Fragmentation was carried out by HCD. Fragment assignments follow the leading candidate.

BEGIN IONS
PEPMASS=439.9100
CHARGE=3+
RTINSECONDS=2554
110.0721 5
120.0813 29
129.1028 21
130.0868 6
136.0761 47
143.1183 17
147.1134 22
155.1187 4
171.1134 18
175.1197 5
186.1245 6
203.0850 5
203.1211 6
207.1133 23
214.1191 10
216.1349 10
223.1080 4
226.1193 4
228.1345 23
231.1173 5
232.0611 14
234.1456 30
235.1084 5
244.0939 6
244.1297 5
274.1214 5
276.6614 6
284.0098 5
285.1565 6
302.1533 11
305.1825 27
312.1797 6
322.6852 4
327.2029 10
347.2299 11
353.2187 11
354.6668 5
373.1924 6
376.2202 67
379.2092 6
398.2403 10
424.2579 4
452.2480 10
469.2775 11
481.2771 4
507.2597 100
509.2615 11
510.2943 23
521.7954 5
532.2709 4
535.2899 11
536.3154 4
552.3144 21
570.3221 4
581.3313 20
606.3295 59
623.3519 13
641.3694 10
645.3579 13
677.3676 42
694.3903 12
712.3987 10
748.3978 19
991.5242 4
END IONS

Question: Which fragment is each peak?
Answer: [(147.1134, "y1 +K"), (234.1456, "y2 +S"), (305.1825, "y3 +A"), (376.2202, "y4 +A"), (507.2597, "y5 +M"), (606.3295, "y6 +V"), (677.3676, "y7 +A"), (748.3978, "y8 +A"), (991.5242, "y11 +AAT"), (228.1345, "b2 +LN"), (327.2029, "b3 +V"), (398.2403, "b4 +A"), (469.2775, "b5 +A"), (570.3221, "b6 +T"), (712.3987, "b8 +AA"), (129.1028, "y1-H2O"), (130.0868, "y1-NH3"), (216.1349, "y2-H2O"), (452.2480, "b5-NH3"), (552.3144, "b6-H2O"), (623.3519, "b7-H2O"), (694.3903, "b8-H2O"), (143.1183, "internal-VA-CO"), (171.1134, "internal-VA"), (186.1245, "internal-NV-CO"), (203.0850, "internal-MA"), (203.1211, "internal-VM-CO"), (214.1191, "internal-NV"), (226.1193, "internal-AAT-H2O"), (231.1173, "internal-VM"), (244.1297, "internal-AAT"), (274.1214, "internal-MAA"), (285.1565, "internal-NVA"), (302.1533, "internal-AVM"), (373.1924, "internal-AAVM")]

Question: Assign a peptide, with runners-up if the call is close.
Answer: LNVAATAAVMAASK
Confidence in the match: highly likely

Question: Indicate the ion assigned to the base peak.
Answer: The annotation at m/z 507.2597 is y5, which stands for the last 5 residues (MAASK), charge 1+.

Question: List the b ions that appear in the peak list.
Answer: b2, b3, b4, b5, b6 and b8.